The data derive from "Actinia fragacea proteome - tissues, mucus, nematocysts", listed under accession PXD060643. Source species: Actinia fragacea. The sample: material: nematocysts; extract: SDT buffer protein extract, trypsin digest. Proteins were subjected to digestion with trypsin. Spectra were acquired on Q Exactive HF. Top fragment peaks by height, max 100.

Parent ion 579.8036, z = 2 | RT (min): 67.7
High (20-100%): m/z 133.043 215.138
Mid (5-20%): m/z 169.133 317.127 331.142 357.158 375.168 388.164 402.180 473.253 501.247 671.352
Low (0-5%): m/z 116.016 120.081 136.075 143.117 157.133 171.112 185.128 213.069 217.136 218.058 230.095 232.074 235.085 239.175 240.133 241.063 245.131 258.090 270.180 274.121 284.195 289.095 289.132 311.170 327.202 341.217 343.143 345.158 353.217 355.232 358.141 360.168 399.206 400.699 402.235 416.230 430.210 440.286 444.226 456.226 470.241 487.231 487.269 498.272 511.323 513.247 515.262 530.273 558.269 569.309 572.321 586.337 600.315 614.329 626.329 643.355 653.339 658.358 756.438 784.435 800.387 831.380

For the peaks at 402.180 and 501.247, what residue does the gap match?
For a gap of 99.067, the match is valine (V), with residue mass 99.068.

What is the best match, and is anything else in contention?
  LAC[Carbamidomethyl]GVIGIC[Carbamidomethyl]PV (confident)

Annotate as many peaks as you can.
133.043 immonium C(cam)
143.117 internal-IG-CO
157.133 a2
171.112 internal-IG
185.128 b2
215.138 y2
218.058 internal-C[Carbamidomethyl]G
230.095 internal-C[Carbamidomethyl]P-CO
232.074 internal-AC[Carbamidomethyl]
258.090 internal-C[Carbamidomethyl]P
270.180 internal-GVI
274.121 internal-IC[Carbamidomethyl]
284.195 internal-IGI
289.095 internal-AC[Carbamidomethyl]G
317.127 internal-C[Carbamidomethyl]GV
327.202 internal-GVIG
331.142 internal-GIC[Carbamidomethyl]
345.158 b3
357.158 y3-H2O
375.168 y3
388.164 internal-AC[Carbamidomethyl]GV
402.180 b4
430.210 internal-C[Carbamidomethyl]GVI
444.226 internal-IGIC[Carbamidomethyl]
470.241 y4-H2O
473.253 a5
501.247 b5
586.337 a6
614.329 b6
643.355 a7
653.339 b7-H2O
658.358 y6
671.352 b7
756.438 a8
784.435 b8

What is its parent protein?
Superoxide dismutase [Cu-Zn] (LOC116305326, A0A6P8IYQ1, Actinia tenebrosa), residues 143 to 153.

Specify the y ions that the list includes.
y2, y3 and y6.